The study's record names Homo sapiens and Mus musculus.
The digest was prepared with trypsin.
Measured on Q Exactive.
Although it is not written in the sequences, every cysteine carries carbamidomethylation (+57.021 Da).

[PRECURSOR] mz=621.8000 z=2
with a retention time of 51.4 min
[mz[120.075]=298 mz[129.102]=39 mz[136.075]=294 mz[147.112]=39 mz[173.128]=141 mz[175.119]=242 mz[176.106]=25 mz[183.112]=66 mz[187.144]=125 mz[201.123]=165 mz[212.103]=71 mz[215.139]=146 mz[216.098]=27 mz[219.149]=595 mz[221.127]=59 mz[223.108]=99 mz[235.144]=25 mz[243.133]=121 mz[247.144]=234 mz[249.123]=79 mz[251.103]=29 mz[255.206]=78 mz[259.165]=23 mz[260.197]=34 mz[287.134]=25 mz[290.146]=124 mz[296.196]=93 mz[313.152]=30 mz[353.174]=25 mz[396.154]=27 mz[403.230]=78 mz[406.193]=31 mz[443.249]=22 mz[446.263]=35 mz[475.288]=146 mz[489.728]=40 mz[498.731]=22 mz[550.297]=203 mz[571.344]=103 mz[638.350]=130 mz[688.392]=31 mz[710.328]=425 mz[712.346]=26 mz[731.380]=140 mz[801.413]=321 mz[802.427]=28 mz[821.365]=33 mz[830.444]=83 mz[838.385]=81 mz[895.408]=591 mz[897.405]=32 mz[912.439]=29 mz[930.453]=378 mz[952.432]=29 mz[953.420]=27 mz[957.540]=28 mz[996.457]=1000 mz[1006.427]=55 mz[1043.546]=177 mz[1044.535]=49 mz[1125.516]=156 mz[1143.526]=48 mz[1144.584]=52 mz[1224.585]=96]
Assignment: VFTGQCFIDR [99%]
Precursor mass error: -0.7 ppm
Intensity explained: 50%
Bond coverage: 9 of 9
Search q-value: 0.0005
Protein: Avidin (AVD, P02701)
Location: 102-111
Protein's organism: Gallus gallus
Neutral mass: 1241.585 Da
Ions assigned:
175.12 y1
219.15 a2
221.13 internal FT-CO
247.14 b2
249.12 internal FT
287.13 internal TGQ
290.15 y2
403.23 y3
489.73 y8-H2O 2+
498.73 y8 2+
550.30 y4
710.33 y5
821.37 y6-NH3
838.39 y6
895.41 y7
996.46 y8
1125.52 y9-H2O
1143.53 y9